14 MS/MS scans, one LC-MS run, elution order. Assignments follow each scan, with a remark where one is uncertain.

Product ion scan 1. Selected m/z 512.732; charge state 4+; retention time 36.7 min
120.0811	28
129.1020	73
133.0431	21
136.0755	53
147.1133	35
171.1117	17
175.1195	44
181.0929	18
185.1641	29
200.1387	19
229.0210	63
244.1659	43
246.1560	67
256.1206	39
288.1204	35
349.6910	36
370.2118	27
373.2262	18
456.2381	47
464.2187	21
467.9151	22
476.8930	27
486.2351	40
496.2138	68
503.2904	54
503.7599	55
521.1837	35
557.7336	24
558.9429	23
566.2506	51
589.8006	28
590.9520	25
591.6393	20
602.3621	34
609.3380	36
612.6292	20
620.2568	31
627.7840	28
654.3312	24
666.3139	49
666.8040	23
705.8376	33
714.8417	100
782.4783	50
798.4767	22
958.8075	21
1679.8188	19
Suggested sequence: C(+57.02)VM(+15.99)NVPSLC(+57.02)GTDHTERR
Est. probability: 0.90
Calculated mass: 2046.9034 Da
Bonds covered: 7 of 16
Source protein: Protein kinase C beta type (PRKCB, P05771)
Species: Homo sapiens
Fragment ions: 175.12 = y1 +R, 349.69 = y5(2+), 486.24 = y8(2+) +GTD, 566.25 = y9(2+) +C(+57.02), 666.31 = y11(2+) +SL, 714.84 = y12(2+) +P, 476.89 = y12(3+), 521.18 = b4, 620.26 = b5 +V, 557.73 = y9-NH3(2+), 705.84 = y12-H2O(2+), 133.04 = a1

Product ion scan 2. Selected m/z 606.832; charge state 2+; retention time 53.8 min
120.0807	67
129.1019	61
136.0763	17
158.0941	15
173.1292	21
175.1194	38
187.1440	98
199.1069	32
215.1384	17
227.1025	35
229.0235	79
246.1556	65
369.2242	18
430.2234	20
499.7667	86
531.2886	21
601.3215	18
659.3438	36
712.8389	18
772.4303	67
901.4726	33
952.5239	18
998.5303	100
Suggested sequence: TLPELQEQVR
Est. probability: 0.99
Calculated mass: 1211.6510 Da
Bonds covered: 6 of 9
Source protein: KN motif and ankyrin repeat domain-containing protein 3 (KANK3, Q6NY19)
Species: Homo sapiens
Fragment ions: 175.12 = y1 +R, 531.29 = y4 +EQV, 659.34 = y5 +Q, 772.43 = y6 +L, 901.47 = y7 +E, 998.53 = y8 +P, 499.77 = y8(2+), 215.14 = b2 +TL, 158.09 = y1-NH3, 187.14 = a2, 199.11 = int(PE-CO), 227.10 = int(PE)

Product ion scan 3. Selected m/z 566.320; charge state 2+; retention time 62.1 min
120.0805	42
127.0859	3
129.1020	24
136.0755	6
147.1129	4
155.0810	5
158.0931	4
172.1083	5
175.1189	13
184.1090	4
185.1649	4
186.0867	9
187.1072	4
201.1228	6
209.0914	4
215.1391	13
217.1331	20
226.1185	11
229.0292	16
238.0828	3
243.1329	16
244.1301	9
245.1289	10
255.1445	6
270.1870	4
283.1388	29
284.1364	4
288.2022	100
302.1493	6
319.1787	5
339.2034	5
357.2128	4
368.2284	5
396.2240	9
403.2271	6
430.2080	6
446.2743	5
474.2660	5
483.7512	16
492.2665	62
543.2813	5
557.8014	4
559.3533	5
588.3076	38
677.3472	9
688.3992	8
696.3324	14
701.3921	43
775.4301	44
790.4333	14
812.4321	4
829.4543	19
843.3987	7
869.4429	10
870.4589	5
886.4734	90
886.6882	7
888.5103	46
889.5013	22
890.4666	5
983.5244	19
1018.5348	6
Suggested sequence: DKLSELLASR
Est. probability: 0.99
Calculated mass: 1130.6295 Da
Bonds covered: 6 of 9
Source protein: LON peptidase N-terminal domain and RING finger protein 2 (LONRF2, Q1L5Z9)
Species: Homo sapiens
Fragment ions: 175.12 = y1 +R, 446.27 = y4 +LAS, 559.35 = y5 +L, 688.40 = y6 +E, 775.43 = y7 +S, 888.51 = y8 +L, 244.13 = b2 +DK, 357.21 = b3 +L, 158.09 = y1-NH3, 245.13 = y2-NH3, 226.12 = b2-H2O, 339.20 = b3-H2O, 557.80 = prec-NH3(2+)
Likely co-fragmented peptide: FPGQLNADLR, 2+, precursor 565.80. Ions: 288.20 = y2, 302.15 = b3, 403.23 = y3, 430.21 = b4, 474.27 = y4, 588.31 = y5, 701.39 = y6, 829.45 = y7, 843.40 = b8, 886.47 = y8, 983.52 = y9

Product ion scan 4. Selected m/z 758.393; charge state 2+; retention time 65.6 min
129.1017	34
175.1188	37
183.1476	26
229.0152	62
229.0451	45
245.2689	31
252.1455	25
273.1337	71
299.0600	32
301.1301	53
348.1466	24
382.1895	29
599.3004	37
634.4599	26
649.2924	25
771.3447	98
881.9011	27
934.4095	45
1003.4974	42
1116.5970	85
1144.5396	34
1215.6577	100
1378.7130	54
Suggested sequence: HYVLQELVETER
Est. probability: 0.90
Calculated mass: 1514.7729 Da
Bonds covered: 5 of 11
Source protein: Triple functional domain protein (TRIO, O75962)
Species: Homo sapiens
Fragment ions: 175.12 = y1 +R, 1003.50 = y8, 1116.60 = y9 +L, 1215.66 = y10 +V, 1378.71 = y11 +Y, 301.13 = b2 +HY, 382.19 = b3-H2O, 273.13 = a2

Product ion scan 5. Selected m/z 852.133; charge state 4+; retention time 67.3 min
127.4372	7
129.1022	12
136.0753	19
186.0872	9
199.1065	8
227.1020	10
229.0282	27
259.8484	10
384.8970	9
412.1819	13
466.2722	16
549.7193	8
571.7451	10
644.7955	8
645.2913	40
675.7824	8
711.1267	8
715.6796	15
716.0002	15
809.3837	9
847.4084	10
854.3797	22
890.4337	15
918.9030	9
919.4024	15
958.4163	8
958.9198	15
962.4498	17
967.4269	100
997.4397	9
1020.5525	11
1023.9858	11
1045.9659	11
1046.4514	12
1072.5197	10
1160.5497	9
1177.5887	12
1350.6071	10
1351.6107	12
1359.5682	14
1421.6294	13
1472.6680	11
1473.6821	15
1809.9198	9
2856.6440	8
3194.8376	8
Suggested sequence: GQGYGFKEEYEALPEGQTASWDTAKEDENR
Est. probability: 0.90
Calculated mass: 3404.5069 Da
Bonds covered: 8 of 29
Source protein: Receptor-type tyrosine-protein phosphatase T (PTPRT, O14522)
Species: Homo sapiens
Fragment ions: 962.45 = y8, 1350.61 = y11 +SWD, 1421.63 = y12 +A, 854.38 = y15(2+) +GQT, 918.90 = y16(2+) +E, 967.43 = y17(2+) +P, 645.29 = y17(3+), 1023.99 = y18(2+) +L, 186.09 = b2 +GQ, 1359.57 = b12, 1472.67 = b13 +L, 958.92 = y17-NH3(2+), 571.75 = b10-NH3(2+), 199.11 = int(PE-CO), 227.10 = int(PE), 412.18 = int(PEGQ), 136.08 = Y immonium, 919.40 = y16(2+) iso1, 1351.61 = y11 iso1, 1473.68 = b13 iso1

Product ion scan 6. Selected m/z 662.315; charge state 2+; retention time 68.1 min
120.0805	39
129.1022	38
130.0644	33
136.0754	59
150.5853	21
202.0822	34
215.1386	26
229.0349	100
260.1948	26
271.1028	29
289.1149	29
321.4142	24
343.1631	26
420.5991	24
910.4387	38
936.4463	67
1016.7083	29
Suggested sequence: SNSVEM(+15.99)DWVLK
Est. probability: 0.90
Calculated mass: 1322.6177 Da
Bonds covered: 4 of 10
Source protein: Heterogeneous nuclear ribonucleoprotein H2 (HNRNPH2, P55795)
Species: Homo sapiens
Fragment ions: 260.19 = y2 +LK, 936.45 = y7, 202.08 = b2 +SN, 289.11 = b3 +S, 129.10 = y1-H2O, 271.10 = b3-H2O

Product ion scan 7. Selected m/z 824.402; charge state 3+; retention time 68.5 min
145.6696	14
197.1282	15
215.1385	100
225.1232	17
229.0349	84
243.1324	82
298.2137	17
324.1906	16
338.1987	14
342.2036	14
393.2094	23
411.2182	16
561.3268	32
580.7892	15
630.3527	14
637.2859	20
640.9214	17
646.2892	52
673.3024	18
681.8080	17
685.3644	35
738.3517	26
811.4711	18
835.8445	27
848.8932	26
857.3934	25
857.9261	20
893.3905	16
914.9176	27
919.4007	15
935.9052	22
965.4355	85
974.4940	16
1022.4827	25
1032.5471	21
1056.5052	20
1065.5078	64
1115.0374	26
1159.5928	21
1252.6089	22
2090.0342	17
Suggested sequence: ELVSLTDQESEEHYHLTEALK
Est. probability: 0.90
Calculated mass: 2470.1864 Da
Bonds covered: 7 of 20
Source protein: Rho guanine nucleotide exchange factor TIAM2 (TIAM2, Q8IVF5)
Species: Homo sapiens
Fragment ions: 561.33 = y5, 811.47 = y7 +HL, 857.39 = y14(2+), 914.92 = y15(2+) +D, 965.44 = y16(2+) +T, 1065.51 = y18(2+) +SL, 1115.04 = y19(2+) +V, 243.13 = b2 +EL, 342.20 = b3 +V, 848.89 = y14-NH3(2+), 1056.51 = y18-H2O(2+), 225.12 = b2-H2O, 324.19 = b3-H2O, 411.22 = b4-H2O, 215.14 = a2

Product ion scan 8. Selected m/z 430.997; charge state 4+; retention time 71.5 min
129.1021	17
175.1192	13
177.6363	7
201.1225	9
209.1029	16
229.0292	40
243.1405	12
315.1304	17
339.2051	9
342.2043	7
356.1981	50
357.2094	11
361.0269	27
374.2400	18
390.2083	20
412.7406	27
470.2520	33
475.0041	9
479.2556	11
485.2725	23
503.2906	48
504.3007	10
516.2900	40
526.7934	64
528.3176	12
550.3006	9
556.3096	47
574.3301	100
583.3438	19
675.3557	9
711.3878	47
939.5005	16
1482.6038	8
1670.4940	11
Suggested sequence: SVVVNGIDLLENVPPR
Est. probability: 0.90
Calculated mass: 1719.9519 Da
Bonds covered: 5 of 15
Source protein: Coronin-2B (CORO2B, Q9UQ03)
Species: Homo sapiens
Fragment ions: 175.12 = y1 +R, 711.39 = y6, 356.20 = y6(2+), 412.74 = y7(2+) +L, 526.79 = y9(2+) +DL, 583.34 = y10(2+) +I, 556.31 = b6, 574.33 = y10-H2O(2+), 528.32 = a6, 342.20 = int(IDL)

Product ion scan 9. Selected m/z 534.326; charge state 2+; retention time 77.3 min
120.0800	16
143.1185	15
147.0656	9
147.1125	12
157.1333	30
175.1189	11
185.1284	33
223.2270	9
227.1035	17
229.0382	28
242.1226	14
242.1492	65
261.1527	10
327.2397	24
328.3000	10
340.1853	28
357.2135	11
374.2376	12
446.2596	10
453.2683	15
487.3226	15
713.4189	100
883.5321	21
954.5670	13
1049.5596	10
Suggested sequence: LAGIPELLNK
Est. probability: 0.99
Calculated mass: 1066.6386 Da
Bonds covered: 8 of 9
Source protein: Ankyrin repeat domain-containing protein 13D (ANKRD13D, Q6ZTN6)
Species: Homo sapiens
Fragment ions: 147.11 = y1 +K, 261.15 = y2 +N, 374.24 = y3 +L, 487.32 = y4 +L, 713.42 = y6 +PE, 357.21 = y6(2+), 883.53 = y8 +GI, 954.57 = y9 +A, 185.13 = b2 +LA, 242.15 = b3 +G, 157.13 = a2, 227.10 = int(PE), 340.19 = int(IPE), 453.27 = int(IPEL)

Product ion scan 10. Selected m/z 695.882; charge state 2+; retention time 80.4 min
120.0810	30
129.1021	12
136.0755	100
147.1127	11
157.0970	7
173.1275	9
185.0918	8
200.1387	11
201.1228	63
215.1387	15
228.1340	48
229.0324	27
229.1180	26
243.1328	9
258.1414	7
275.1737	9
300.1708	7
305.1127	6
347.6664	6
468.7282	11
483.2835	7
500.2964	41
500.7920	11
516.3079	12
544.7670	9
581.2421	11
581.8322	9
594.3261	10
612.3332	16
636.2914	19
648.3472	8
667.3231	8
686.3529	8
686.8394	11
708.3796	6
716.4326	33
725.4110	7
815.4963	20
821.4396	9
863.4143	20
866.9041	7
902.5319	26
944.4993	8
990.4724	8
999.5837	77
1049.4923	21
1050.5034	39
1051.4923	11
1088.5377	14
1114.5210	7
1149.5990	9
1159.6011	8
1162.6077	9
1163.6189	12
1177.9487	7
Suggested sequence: DIYPSVSLQIQK
Est. probability: 0.99
Calculated mass: 1389.7504 Da
Bonds covered: 8 of 11
Source protein: Calcium/calmodulin-dependent protein kinase type 1G (CAMK1G, Q96NX5)
Species: Homo sapiens
Fragment ions: 147.11 = y1 +K, 275.17 = y2 +Q, 516.31 = y4 +QI, 716.43 = y6 +SL, 815.50 = y7 +V, 902.53 = y8 +S, 999.58 = y9 +P, 500.30 = y9(2+), 581.83 = y10(2+) +Y, 229.12 = b2 +DI, 129.10 = y1-H2O, 258.14 = y2-NH3, 201.12 = a2, 157.10 = int(PS-CO), 185.09 = int(PS), 612.33 = int(PSVSLQ), 136.08 = Y immonium

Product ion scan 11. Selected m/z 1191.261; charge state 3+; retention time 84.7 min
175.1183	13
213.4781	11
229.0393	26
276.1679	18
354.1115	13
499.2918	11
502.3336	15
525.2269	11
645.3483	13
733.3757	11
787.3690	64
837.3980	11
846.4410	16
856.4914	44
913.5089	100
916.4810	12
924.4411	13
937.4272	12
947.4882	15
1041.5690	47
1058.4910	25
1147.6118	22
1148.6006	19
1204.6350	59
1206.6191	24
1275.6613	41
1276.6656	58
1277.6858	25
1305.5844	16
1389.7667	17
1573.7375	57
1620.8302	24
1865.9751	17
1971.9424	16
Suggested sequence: KSSLTQSNTSLGSDSTLSSASGSLAYQGPGAELLTR
Est. probability: 0.90
Calculated mass: 3570.7649 Da
Bonds covered: 12 of 35
Source protein: Rab11 family-interacting protein 5 (RAB11FIP5, Q9BXF6)
Species: Homo sapiens
Fragment ions: 175.12 = y1 +R, 276.17 = y2 +T, 502.33 = y4 +LL, 856.49 = y8, 913.51 = y9 +G, 1041.57 = y10 +Q, 1275.66 = y12 +AY, 645.35 = b6, 846.44 = b8 +SN, 947.49 = b9 +T, 1147.61 = b11 +SL, 1204.64 = b12 +G, 499.29 = b5-H2O, 1276.67 = y12 iso1

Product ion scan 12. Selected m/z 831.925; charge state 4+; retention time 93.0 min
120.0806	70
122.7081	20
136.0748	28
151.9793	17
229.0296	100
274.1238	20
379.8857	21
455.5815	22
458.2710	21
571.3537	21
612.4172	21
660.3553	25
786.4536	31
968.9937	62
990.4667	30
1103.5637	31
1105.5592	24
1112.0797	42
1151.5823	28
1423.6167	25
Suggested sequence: SFFVGHAPFLPSTPPVHTEANFSANTLSVPR
Est. probability: 0.60
Fragment ions: 458.27 = y4, 571.35 = y5 +L, 968.99 = y18(2+), 1103.56 = b10, 120.08 = F immonium

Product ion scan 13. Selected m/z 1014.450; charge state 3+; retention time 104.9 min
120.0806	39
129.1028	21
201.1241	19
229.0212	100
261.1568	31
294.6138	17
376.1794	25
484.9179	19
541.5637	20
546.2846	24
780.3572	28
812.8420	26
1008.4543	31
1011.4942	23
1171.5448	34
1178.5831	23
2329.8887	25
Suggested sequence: GLIM(+15.99)TFDADRDEDEVFYDISM(+15.99)AVDNK
Est. probability: 0.90
Calculated mass: 3040.3318 Da
Bonds covered: 7 of 25
Source protein: Adenylate kinase isoenzyme 5 (AK5, Q9Y6K8)
Species: Homo sapiens
Fragment ions: 261.16 = y2 +NK, 376.18 = y3 +D, 546.28 = y5 +AV, 780.36 = y7 +SM(+15.99), 1008.45 = y9 +DI, 1171.54 = y10 +Y, 812.84 = b14(2+), 129.10 = y1-H2O, 201.12 = int(IS), 120.08 = F immonium

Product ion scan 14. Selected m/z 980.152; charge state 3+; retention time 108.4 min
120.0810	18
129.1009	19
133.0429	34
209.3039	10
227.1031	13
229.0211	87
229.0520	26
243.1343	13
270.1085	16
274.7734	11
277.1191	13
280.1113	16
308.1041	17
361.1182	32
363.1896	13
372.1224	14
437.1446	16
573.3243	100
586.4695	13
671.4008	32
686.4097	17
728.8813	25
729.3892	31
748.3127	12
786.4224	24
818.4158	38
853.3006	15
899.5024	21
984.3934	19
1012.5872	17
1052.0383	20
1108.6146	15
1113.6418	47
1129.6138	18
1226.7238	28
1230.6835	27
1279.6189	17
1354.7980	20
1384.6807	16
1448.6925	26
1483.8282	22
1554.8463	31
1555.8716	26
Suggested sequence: AEC(+57.02)FESLSAM(+15.99)ELAEQITLLDHVIFR
Est. probability: 0.90
Calculated mass: 2937.4252 Da
Bonds covered: 10 of 24
Source protein: Ras-specific guanine nucleotide-releasing factor 2 (RASGRF2, O14827)
Species: Homo sapiens
Fragment ions: 671.40 = y5, 786.42 = y6 +D, 899.50 = y7 +L, 1012.59 = y8 +L, 1113.64 = y9 +T, 1226.72 = y10 +I, 1354.80 = y11 +Q, 1483.83 = y12 +E, 1554.85 = y13 +A, 361.12 = b3 +AEC(+57.02), 120.08 = F immonium, 133.04 = C(cam) immonium

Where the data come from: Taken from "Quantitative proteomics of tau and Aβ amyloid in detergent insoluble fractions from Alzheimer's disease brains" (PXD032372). The specimen is from Homo sapiens. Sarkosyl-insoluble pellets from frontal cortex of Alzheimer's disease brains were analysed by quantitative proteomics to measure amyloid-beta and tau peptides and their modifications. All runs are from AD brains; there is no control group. Recorded for this sample: material: frontal cortex; clinical group: Alzheimer's disease. Protease used: trypsin. For these measurements the instrument was Orbitrap Eclipse and fragmentation was done by HCD.